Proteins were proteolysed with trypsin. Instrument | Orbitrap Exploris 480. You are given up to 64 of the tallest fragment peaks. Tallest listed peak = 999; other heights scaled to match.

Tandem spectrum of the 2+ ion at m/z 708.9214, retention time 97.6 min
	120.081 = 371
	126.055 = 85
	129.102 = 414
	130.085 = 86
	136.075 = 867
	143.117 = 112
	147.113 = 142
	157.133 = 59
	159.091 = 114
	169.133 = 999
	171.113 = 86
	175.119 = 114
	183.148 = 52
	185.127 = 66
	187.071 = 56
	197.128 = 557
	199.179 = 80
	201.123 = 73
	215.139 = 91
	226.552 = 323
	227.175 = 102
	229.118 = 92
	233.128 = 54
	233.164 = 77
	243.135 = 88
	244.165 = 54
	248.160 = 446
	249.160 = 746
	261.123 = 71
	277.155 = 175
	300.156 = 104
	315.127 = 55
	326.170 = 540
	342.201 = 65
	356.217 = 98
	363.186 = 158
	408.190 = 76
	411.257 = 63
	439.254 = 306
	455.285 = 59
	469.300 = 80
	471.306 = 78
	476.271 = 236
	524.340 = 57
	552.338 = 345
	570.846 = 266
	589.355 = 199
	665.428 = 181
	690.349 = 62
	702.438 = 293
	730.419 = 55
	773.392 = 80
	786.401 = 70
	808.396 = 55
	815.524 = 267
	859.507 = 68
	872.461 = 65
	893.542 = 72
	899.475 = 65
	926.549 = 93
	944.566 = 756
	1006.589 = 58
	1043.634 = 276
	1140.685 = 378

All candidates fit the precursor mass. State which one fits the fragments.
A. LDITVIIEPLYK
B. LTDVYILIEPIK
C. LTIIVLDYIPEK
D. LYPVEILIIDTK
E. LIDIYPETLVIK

D, peptide LYPVEILIIDTK. The counts of b and y ions that match are 3 for A, 2 for B, 2 for C, 12 for D and 5 for E.

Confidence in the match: very strong, 99%
Interpreted peaks:
| m/z | ion |
|---|---|
| 129.102 | y1-H2O |
| 130.085 | y1-NH3 |
| 136.075 | imm Y |
| 147.113 | y1 |
| 169.133 | PV-CO internal |
| 197.128 | PV internal |
| 199.179 | IL-CO internal |
| 201.123 | VE-CO internal |
| 215.139 | EI-CO internal |
| 227.175 | IL internal |
| 229.118 | VE internal |
| 233.128 | YP-CO internal |
| 243.135 | EI internal |
| 248.160 | y2 |
| 249.160 | a2 |
| 261.123 | YP internal |
| 277.155 | b2 |
| 326.170 | PVE internal |
| 342.201 | VEI internal |
| 356.217 | EIL internal |
| 363.186 | y3 |
| 439.254 | PVEI internal |
| 455.285 | VEIL internal |
| 469.300 | EILI internal |
| 476.271 | y4 |
| 552.338 | PVEIL internal |
| 570.846 | y10^2 |
| 589.355 | y5 |
| 702.438 | y6 |
| 815.524 | y7 |
| 926.549 | y8-H2O |
| 944.566 | y8 |
| 1043.634 | y9 |
| 1140.685 | y10 |